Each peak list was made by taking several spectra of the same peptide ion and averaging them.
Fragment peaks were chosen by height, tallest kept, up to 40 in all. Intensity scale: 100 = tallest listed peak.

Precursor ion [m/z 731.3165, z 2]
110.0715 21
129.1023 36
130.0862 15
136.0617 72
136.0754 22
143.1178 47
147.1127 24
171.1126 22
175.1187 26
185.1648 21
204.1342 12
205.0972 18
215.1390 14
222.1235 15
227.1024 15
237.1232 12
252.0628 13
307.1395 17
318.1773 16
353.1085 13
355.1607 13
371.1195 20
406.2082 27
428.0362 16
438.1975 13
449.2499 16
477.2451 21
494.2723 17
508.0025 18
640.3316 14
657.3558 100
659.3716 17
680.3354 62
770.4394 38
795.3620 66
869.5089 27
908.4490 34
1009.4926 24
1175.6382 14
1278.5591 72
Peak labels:
- y1, 175.1187
- y4, 494.2723
- y6, 680.3354
- y7, 795.3620
- y8, 908.4490
- y9, 1009.4926
- y4-NH3, 477.2451
- b4-H3PO4, 355.1607
First choice: LS(+79.97)GDTLDGETAFR
How sure: near certain
Alternative assignments: none in contention
Calculated monoisotopic mass: 1460.6185 Da | Matched intensity: 24% | Cleavages seen: 6 of 12 | Source protein: Alanine--tRNA ligase (alaS, P00957)

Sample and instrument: Sampled organism(s): Escherichia coli. The fragments were produced by HCD.